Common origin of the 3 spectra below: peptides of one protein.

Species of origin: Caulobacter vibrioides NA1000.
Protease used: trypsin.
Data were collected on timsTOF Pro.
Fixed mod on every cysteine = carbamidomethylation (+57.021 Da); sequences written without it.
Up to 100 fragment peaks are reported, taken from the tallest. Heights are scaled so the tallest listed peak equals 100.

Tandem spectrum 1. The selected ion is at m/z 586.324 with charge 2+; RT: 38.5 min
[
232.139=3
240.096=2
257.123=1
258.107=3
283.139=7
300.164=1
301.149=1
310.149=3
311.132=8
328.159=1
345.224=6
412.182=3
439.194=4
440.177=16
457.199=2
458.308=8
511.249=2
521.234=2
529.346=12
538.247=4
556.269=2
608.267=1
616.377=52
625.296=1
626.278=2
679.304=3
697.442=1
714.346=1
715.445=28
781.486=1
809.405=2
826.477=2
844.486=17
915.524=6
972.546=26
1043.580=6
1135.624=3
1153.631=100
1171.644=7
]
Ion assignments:
- 232.14: y2 +GR
- 345.22: y3 +L
- 458.31: y4 +L
- 529.35: y5 +A
- 616.38: y6 +S
- 715.45: y7 +V
- 844.49: y8 +E
- 915.52: y9 +A
- 972.55: y10 +G
- 1043.58: y11 +A
- 257.12: b3 +QAG
- 328.16: b4 +A
- 457.20: b5 +E
- 556.27: b6 +V
- 714.35: b8 +SA
- 697.44: y7-H2O
- 826.48: y8-H2O
- 240.10: b3-NH3
- 310.15: b4-H2O
- 311.13: b4-NH3
- 439.19: b5-H2O
- 440.18: b5-NH3
- 625.30: b7-H2O
- 626.28: b7-NH3
- 809.41: b9-H2O
- 300.16: a4
- 1171.64: p
- 258.11: int(GAE)
Ranked matches:
1. QAGAEVSALLGR, probability 99%

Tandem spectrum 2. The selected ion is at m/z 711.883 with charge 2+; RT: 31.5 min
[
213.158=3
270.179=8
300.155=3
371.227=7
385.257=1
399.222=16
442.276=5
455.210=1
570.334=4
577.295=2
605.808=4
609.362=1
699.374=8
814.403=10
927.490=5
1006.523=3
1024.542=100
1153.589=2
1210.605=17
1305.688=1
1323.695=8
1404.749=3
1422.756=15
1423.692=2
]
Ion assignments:
- 385.26: y3 +PIR
- 442.28: y4 +G
- 570.33: y5 +Q
- 699.37: y6 +E
- 814.40: y7 +D
- 927.49: y8 +I
- 1024.54: y9 +P
- 1153.59: y10 +E
- 577.30: y10(2+)
- 1210.61: y11 +G
- 605.81: y11(2+)
- 1323.70: y12 +I
- 213.16: b2 +VI
- 270.18: b3 +G
- 399.22: b4 +E
- 609.36: b6 +PI
- 1006.52: y9-H2O
- 1305.69: y12-H2O
- 371.23: a4
- 1422.76: p
- 300.16: int(IGE)
- 455.21: int(EPID)
Ranked matches:
1. VIGEPIDEQGPIR, probability 99%

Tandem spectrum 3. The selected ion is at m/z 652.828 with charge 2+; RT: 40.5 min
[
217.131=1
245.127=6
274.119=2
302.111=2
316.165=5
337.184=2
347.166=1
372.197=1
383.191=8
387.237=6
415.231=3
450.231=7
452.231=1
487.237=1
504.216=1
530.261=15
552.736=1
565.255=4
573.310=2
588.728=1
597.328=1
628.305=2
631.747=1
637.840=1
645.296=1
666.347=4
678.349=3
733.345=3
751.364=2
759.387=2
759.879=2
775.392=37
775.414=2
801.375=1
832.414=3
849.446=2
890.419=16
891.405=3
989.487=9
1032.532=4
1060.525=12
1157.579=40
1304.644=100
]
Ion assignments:
- 450.23: y4
- 565.26: y5 +D
- 678.35: y6 +L
- 775.39: y7 +P
- 890.42: y8 +D
- 989.49: y9 +V
- 1060.53: y10 +A
- 1157.58: y11 +P
- 245.13: b2 +FP
- 316.17: b3 +A
- 415.23: b4 +V
- 530.26: b5 +D
- 217.13: a2
- 387.24: a4
- 1304.64: p
- 383.19: int(PAVD)
Ranked matches:
1. FPAVDPLDSTSR, probability 99%

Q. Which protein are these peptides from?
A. ATP synthase subunit beta (atpD, Q9A2V9).

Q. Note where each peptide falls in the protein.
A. VIGEPIDEQGPIR (153-165), QAGAEVSALLGR (325-336), FPAVDPLDSTSR (407-418).

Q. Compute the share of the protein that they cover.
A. 7% coverage, from 37 of 539 residues.